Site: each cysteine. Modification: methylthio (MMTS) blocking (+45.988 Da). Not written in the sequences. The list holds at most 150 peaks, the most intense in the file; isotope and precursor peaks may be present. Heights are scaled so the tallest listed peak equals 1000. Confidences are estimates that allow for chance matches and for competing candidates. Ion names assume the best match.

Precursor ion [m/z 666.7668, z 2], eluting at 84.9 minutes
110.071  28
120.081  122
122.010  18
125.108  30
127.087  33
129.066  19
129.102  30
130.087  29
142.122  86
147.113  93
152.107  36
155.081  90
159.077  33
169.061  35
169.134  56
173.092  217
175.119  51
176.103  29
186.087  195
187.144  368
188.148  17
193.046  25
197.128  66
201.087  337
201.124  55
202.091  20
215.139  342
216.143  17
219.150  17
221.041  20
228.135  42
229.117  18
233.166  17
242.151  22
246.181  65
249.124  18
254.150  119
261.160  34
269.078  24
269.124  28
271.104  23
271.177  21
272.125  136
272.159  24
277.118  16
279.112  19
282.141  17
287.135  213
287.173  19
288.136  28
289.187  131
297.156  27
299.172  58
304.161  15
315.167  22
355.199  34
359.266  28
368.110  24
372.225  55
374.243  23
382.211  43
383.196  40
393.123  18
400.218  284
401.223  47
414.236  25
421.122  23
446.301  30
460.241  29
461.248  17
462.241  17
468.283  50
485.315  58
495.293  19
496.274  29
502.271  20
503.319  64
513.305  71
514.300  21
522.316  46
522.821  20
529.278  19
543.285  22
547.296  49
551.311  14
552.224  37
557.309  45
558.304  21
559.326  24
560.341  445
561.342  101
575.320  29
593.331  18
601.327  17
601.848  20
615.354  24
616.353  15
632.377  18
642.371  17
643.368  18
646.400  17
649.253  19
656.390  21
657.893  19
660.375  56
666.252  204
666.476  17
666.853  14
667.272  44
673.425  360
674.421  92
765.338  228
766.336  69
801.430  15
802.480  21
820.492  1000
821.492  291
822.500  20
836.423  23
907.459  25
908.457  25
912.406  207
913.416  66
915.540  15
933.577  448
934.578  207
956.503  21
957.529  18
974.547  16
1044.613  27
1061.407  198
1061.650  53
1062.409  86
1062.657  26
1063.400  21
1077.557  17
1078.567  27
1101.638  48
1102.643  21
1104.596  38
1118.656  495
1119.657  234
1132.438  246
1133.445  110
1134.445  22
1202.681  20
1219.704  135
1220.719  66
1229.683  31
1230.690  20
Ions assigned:
y1: 175.119
y2: 304.161
y4: 552.224
y6: 765.338
y7: 912.406
y8: 1061.407
y9: 1132.438
b2: 201.087
b3: 272.125
b4: 421.122
y2-17: 287.135
b6-18: 649.253
a2: 173.092
a4: 393.123
internal ACF: 368.110
immonium F: 120.081
b2 M+1: 202.091
y2-17 M+1: 288.136
y6 M+1: 766.336
y7 M+1: 913.416
y8 M+1: 1062.409
y9 M+1: 1133.445
y9 M+2: 1134.445
Best candidate: AEACFVNCVER
Confidence: 0.99
Other candidates: nothing close
Mods: only the fixed ones
Matched intensity: 22%
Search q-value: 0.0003
Source protein: Mitochondrial import inner membrane translocase subunit Tim8 A (Timm8a, Q9WVA1)
Organism: Rattus norvegicus
Observed mass: 1331.519 Da
Order not fixed by the main ion series: A1-E2, V6-N7, C8-V9

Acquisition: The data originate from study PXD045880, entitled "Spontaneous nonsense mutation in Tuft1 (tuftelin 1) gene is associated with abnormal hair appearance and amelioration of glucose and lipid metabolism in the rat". The material is from Rattus norvegicus. The sample: strain: BXH6 recombinant inbred; material: liver; genotype: wild type. Proteins were subjected to digestion with trypsin. Spectra were recorded on Orbitrap Exploris 480 using HCD fragmentation.